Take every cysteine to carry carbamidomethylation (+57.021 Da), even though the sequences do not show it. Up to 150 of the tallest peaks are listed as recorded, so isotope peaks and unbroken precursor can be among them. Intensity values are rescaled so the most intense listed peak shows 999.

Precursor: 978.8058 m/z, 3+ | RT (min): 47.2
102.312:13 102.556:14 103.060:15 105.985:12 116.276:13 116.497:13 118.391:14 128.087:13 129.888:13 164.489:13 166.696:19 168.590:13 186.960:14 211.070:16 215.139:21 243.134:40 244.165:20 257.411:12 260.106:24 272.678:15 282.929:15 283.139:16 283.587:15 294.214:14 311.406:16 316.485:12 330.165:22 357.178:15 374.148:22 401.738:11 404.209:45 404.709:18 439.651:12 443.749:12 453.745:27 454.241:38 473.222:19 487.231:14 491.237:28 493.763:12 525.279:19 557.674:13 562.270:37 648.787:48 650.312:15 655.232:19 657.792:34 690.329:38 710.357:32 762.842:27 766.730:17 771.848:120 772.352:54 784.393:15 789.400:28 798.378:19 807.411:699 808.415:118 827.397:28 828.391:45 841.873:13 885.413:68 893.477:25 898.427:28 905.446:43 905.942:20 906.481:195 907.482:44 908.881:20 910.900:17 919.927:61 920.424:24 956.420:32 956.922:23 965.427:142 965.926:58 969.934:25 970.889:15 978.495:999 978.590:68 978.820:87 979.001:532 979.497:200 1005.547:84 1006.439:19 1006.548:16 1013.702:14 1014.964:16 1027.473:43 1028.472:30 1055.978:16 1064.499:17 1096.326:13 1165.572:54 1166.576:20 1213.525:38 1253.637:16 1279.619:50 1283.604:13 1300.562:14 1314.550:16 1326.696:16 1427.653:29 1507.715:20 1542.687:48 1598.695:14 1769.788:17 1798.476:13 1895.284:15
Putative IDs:
* IESSSSHVAEGETLDLNCVVPGQAHAQV 99%
Theoretical neutral mass: 2933.3825 Da; Error: +4.4 ppm; Intensity explained: 48%; Backbone bonds with an ion: 17 of 27; Stretches of unproven order: I1-E2, S4-V8, G11-E12, G22-Q23, H25-V28
Annotation:
mz,ion
215.139,a2
243.134,b2
260.106,internal CV
283.139,internal PGQ
330.165,b3
357.178,internal VAEG
374.148,internal NCV
404.209,y8++
404.709,y8++ iso1
453.745,y9++
454.241,y4
487.231,internal LNCV
491.237,internal PGQAH
525.279,y5
562.270,internal PGQAHA
648.787,b13-H2O++
657.792,b13++
710.357,y7
762.842,b15-H2O++
771.848,b15++
772.352,b15++ iso1
807.411,y8
808.415,y8 iso1
827.397,b8
828.391,b16++
885.413,b17++
898.427,b9
906.481,y9
907.482,y9 iso1
956.420,b18-H2O++
956.922,b18-H2O++ iso1
965.427,b18++
965.926,b18++ iso1
1005.547,y10
1006.439,b19-NH3++
1006.548,y10 iso1
1014.964,b19++
1027.473,b10
1028.472,b10 iso1
1055.978,b20-NH3++
1064.499,b20++
1165.572,y11
1166.576,y11 iso1
1213.525,b12
1279.619,y12
1427.653,b14
1507.715,y14
1542.687,b15

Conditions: Species: Homo sapiens. Sample conditions: clinical group: histologically normal; time: adult; material: lung; extract: basic reversed-phase peptide fractionation; method: basic reversed-phase fractionation, LTQ Orbitrap Velos; fraction: 04. Fragmentation was done with HCD.